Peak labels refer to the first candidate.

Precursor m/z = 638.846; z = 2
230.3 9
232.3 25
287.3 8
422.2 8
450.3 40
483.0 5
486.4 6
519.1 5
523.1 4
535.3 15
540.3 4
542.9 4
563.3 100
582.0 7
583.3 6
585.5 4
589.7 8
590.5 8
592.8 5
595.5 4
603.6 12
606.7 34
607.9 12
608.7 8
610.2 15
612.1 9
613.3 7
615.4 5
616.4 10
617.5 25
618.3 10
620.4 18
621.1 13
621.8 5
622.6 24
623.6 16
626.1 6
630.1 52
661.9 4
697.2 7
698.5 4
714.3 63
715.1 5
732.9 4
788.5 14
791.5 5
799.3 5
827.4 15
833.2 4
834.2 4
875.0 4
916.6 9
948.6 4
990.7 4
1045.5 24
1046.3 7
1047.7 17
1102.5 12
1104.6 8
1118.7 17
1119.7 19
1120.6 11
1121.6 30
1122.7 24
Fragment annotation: y2 (232.3); b1 (287.3); a2 (422.2); b2 (450.3); a3 (535.3); b3 (563.3); precursor-H2O^2 (630.1); y6 (714.3); b5 (788.5); y7 (827.4); b6 (916.6); b7 (1045.5); b7 M+1 (1046.3); b8 (1102.5)
Candidate: [+229.1629]-GYIPQQEGR (near certain, 99%)
PTMs: a TMT 6/10/11-plex tag on the N-terminus | Elemental formula: C53[13C]4H90N15[15N]O17 | Intensity explained: 44% | Backbone bonds with an ion: 7 of 8 | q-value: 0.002 | Protein: D-alanine--D-alanine ligase (PAPYR_10366, A0ABQ8U680) | Protein positions: 738-746 | Organism: Paratrimastix pyriformis | Peptide ends: one end was not made by the enzyme

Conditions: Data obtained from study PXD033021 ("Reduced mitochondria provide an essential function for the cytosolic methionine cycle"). Origin (species): Paratrimastix pyriformis. Conditions of this sample: material: cells; tmt channels: differential centrifugation subcellular fractions (LOPIT). Digestion was done with trypsin. Tandem mass spectra were obtained on Orbitrap Fusion by means of CID fragmentation. MS2 resolution: low (0.5 m/z tolerance).